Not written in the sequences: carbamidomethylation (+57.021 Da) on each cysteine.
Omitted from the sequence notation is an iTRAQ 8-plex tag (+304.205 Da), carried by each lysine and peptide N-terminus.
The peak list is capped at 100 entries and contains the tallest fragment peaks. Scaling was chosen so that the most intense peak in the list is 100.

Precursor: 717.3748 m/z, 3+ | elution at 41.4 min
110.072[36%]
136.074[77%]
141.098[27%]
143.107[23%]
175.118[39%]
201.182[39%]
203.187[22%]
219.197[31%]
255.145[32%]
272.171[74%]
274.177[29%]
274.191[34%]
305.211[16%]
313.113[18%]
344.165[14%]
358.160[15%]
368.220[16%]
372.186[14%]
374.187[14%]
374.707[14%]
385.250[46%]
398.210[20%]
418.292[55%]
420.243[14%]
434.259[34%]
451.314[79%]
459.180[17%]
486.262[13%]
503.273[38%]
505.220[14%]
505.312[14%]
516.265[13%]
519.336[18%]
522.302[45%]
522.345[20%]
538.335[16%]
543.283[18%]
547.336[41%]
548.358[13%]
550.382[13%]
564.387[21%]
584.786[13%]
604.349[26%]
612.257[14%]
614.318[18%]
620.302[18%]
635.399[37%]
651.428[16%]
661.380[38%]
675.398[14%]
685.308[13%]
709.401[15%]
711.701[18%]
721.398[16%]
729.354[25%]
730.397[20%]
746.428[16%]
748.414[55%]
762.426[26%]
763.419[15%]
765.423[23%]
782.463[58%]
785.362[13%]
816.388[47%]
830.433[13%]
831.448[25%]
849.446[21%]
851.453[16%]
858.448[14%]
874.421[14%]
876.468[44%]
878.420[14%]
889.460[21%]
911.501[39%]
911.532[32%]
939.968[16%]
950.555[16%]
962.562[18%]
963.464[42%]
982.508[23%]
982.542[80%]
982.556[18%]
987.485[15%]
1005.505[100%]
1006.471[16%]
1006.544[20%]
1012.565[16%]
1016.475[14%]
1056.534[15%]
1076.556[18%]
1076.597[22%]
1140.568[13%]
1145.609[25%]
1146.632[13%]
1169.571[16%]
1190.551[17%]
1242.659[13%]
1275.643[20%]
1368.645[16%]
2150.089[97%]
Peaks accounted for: y1 = 175.118 | y2 = 272.171 | y3 = 385.250 | y4 = 522.302 | y5 = 635.399 | y6 = 782.463 | y7 = 911.501 | y8 = 982.542 | y9 = 1145.609 | b1 = 418.292 | b2 = 547.336 | b3 = 604.349 | b4 = 661.380 | b5 = 748.414 | b6 = 876.468 | b7 = 1005.505 | b10 = 1368.645 | b14++ = 939.968 | y2-NH3 = 255.145 | y3-NH3 = 368.220 | y6-NH3 = 765.423 | b5-H2O = 730.397 | b6-H2O = 858.448 | b7-H2O = 987.485 | b13-H2O++ = 874.421 | a2 = 519.336 | parent-NH3+++ = 711.701 | H immonium = 110.072 | Y immonium = 136.074 | whole tag = 305.211
Top hit: LEGGSQEYAEFLHLPR
P(correct): 99%
Precursor mass error: -4.0 ppm
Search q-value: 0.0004
Protein's organism: Arachis hypogaea
Measured neutral mass: 2149.103 Da
Apparently also in the isolation window: ELQSSINIFSDAGPDVR (3+), giving y4 = 486.262 | y5 = 543.283 | y6 = 614.318 | b3 = 675.398 | b4 = 762.426

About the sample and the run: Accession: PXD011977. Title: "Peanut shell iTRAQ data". Sample species: Arachis hypogaea. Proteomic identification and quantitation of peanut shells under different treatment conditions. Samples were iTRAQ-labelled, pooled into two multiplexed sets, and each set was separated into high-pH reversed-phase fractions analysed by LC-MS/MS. Recorded for this sample: run type: fraction series; material: shell; extract: high-pH reversed-phase peptide fraction; itraq channels: mixed treatment conditions. Cleaved with trypsin. Spectra were acquired on TripleTOF 5600.